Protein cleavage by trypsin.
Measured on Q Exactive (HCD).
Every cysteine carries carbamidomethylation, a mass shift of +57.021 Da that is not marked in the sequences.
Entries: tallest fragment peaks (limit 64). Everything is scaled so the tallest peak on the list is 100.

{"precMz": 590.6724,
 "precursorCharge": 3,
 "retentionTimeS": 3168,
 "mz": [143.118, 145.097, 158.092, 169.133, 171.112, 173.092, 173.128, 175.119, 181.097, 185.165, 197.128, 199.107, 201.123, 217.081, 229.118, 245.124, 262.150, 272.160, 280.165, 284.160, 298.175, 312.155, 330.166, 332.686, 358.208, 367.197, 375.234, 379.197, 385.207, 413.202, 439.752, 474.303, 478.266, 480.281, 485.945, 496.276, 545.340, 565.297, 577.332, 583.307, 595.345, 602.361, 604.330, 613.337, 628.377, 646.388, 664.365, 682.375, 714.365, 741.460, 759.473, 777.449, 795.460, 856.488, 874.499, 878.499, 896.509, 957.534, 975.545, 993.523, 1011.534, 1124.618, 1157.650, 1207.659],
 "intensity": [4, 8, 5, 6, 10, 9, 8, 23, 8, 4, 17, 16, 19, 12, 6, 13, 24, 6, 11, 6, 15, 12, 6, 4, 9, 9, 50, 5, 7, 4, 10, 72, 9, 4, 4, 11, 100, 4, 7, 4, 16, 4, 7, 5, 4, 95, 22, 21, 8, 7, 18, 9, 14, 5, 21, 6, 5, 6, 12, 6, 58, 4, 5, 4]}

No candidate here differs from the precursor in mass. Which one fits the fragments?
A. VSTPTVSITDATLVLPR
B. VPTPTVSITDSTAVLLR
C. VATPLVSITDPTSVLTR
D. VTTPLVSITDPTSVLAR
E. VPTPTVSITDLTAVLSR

The peptide is VPTPTVSITDLTAVLSR (E).

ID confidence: very likely
Lower-ranked matches: PVTPTVSITDLTAVLSR, long shot
Assignments, taking the likeliest candidate: y5 = 545.340, y6 = 646.388, y4 = 474.303, b10 = 1011.534, y3 = 375.234, y2 = 262.150, y1 = 175.119, b7-18 = 664.365, b7 = 682.375, y8 = 874.499, int. TV = 201.123, y7 = 759.473, b2 = 197.128, int. PT = 199.107, b6 = 595.345, b3 = 298.175, b8 = 795.460, y2-17 = 245.124, int. TD = 217.081, int. ITD-18 = 312.155, y9 = 975.545, b3-18 = 280.165, b5 = 496.276, int. AV = 171.112, b5-18 = 478.266, y3-17 = 358.208, b8-18 = 777.449, int. TA = 173.092, int. TV-28 = 173.128, int. TA-28 = 145.097, int. PT-18 = 181.097, int. PTVS = 385.207, b6-18 = 577.332, y7-18 = 741.460, y9-18 = 957.534, b9-18 = 878.499, int. TAV = 272.160, int. DL = 229.118, a2 = 169.133, int. ITD = 330.166, b10-18 = 993.523, y8-18 = 856.488, b9 = 896.509, y1-17 = 158.092, y11-18 = 1157.650, int. AV-28 = 143.118, b11 = 1124.618, int. PTPTVS = 583.307, y6-18 = 628.377, b12-18 = 1207.659